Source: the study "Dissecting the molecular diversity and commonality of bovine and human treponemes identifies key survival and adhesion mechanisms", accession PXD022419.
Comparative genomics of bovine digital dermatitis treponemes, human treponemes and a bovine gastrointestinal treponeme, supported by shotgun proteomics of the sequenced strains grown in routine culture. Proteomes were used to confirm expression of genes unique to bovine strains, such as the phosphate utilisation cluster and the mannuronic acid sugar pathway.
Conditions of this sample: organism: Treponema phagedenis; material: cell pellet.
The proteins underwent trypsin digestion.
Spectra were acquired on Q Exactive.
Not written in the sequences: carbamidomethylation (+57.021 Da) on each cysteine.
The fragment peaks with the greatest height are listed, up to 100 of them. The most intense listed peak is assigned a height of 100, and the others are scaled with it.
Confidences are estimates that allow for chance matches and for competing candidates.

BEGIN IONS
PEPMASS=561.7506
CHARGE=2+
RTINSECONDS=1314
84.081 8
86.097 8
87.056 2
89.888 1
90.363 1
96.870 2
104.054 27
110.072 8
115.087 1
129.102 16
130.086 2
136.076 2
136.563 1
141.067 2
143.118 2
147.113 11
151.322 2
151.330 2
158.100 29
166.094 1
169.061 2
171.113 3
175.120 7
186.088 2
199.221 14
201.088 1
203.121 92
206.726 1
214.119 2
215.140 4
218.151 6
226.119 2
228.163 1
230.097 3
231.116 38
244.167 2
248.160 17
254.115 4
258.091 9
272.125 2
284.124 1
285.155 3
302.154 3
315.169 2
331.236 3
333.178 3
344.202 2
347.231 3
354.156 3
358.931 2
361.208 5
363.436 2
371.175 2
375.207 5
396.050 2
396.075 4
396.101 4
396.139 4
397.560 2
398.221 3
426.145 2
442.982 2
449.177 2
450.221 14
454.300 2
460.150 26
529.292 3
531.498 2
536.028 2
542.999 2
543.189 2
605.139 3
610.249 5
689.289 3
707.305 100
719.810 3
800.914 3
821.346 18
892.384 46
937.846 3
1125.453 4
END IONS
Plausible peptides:
1. MVANPCSDTK (confidence 0.99)
PTMs: only the fixed ones; Monoisotopic mass: 1121.4845 Da; Precursor mass error: +1.9 ppm; Explained intensity: 70%; Measured neutral mass: 1121.487 Da; Specificity: one end was not made by the enzyme
Ion assignments: y1 +K (147.113), y2 +T (248.160), y4 +SD (450.221), y5 +C (610.249), y6 +P (707.305), y6++ (354.156), y7 +N (821.346), y8 +A (892.384), b2 +MV (231.116), b3 +A (302.154), y1-H2O (129.102), y1-NH3 (130.086), y6-H2O (689.289), a2 (203.121), VA-CO internal (143.118), VA internal (171.113), AN internal (186.088), PC-CO internal (230.097), PC internal (258.091), VAN internal (285.155), PCSD internal (460.150), K-NH3 immonium (84.081), N immonium (87.056), M immonium (104.054)